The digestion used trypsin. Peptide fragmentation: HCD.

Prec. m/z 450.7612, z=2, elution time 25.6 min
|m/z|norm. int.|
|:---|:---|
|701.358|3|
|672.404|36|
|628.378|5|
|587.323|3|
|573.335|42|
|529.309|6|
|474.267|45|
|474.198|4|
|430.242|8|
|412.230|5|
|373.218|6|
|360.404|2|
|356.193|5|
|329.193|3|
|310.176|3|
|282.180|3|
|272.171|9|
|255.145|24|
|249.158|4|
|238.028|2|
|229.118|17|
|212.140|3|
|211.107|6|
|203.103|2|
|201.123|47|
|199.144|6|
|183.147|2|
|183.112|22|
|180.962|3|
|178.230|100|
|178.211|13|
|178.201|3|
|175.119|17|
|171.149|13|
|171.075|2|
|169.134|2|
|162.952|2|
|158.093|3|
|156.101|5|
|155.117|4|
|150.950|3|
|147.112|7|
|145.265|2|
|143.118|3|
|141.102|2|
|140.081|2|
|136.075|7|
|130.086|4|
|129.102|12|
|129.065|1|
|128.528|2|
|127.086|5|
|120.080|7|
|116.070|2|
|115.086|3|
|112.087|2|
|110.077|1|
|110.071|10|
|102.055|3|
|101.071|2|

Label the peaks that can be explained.
201.123 a2+; 474.267 y4+; 573.335 y5+; 672.404 y6+; 255.145 y2-NH3+; 175.119 y1+; 229.118 b2+; 171.149 internal VV-CO; 272.171 y2+; 211.107 b2-H2O+; 199.144 internal VV; 373.218 y3+; 356.193 y3-NH3+; 158.093 y1-NH3+; 102.055 a1+; 310.176 b3-H2O+; 203.103 internal TT; 112.087 immonium R-NH3

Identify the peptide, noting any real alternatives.
EVVVTTPR
Conf.: firm, 99%

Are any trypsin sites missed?
No.

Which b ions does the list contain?
b2.